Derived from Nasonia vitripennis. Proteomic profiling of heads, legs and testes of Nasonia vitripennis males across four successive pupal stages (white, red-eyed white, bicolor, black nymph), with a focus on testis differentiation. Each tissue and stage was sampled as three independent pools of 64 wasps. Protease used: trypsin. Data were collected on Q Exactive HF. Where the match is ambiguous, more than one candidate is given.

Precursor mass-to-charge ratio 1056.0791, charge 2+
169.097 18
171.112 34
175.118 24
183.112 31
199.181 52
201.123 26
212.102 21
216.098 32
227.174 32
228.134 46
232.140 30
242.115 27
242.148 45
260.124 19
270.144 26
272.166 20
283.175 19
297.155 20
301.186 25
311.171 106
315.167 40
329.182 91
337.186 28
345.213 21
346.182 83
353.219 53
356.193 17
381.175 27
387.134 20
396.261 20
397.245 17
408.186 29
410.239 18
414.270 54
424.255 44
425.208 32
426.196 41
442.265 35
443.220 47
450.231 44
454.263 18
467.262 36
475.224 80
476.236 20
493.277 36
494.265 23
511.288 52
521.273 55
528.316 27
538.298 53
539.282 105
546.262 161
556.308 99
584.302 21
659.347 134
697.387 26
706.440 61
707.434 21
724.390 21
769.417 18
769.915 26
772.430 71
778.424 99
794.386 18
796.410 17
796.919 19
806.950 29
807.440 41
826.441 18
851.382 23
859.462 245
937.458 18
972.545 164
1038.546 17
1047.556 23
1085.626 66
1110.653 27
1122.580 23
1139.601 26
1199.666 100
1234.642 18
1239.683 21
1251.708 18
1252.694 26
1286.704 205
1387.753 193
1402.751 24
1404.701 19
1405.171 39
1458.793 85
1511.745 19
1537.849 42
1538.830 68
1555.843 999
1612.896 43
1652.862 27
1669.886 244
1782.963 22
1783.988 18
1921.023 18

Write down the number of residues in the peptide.
It has 21 residues.

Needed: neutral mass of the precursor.
2110.144 Da; that is (m/z − 1.00728) times 2.

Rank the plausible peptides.
IGASLNPATSNLLSLLAENGR
Chance of being right: 99%
Lower-ranked matches: -

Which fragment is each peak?
175.118 y1; 232.140 y2; 346.182 y3; 475.224 y4; 546.262 y5; 659.347 y6; 772.430 y7; 859.462 y8; 972.545 y9; 1085.626 y10; 1199.666 y11; 1286.704 y12; 1387.753 y13; 1458.793 y14; 1555.843 y15; 778.424 y15++; 1669.886 y16; 1782.963 y17; 171.112 b2; 242.148 b3; 329.182 b4; 442.265 b5; 556.308 b6; 724.390 b8; 1139.601 b12; 1252.694 b13; 1538.830 y15-NH3; 769.417 y15-H2O++; 769.915 y15-NH3++; 1652.862 y16-NH3; 826.441 y16-H2O++; 311.171 b4-H2O; 424.255 b5-H2O; 538.298 b6-H2O; 539.282 b6-NH3; 807.440 b9-H2O; 1122.580 b12-NH3; 301.186 a4; 414.270 a5; 528.316 a6; 1047.556 parent-NH3++; 169.097 internal-PA; 183.112 internal-SL-H2O; 199.181 internal-LL-CO; 201.123 internal-SL; 212.102 internal-NP; 216.098 internal-GAS; 227.174 internal-LL; 228.134 internal-LN; 242.115 internal-ATS-H2O; 260.124 internal-ATS; 270.144 internal-PAT; 297.155 internal-SLN-H2O; 315.167 internal-SLN; 584.302 internal-PATSNL

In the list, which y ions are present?
y1, y2, y3, y4, y5, y6, y7, y8, y9, y10, y11, y12, y13, y14, y15, y16 and y17.

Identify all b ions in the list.
b2, b3, b4, b5, b6, b8, b12 and b13.

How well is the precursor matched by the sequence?
Calculation gives m/z 1056.0764, hence an error of +2.6 ppm.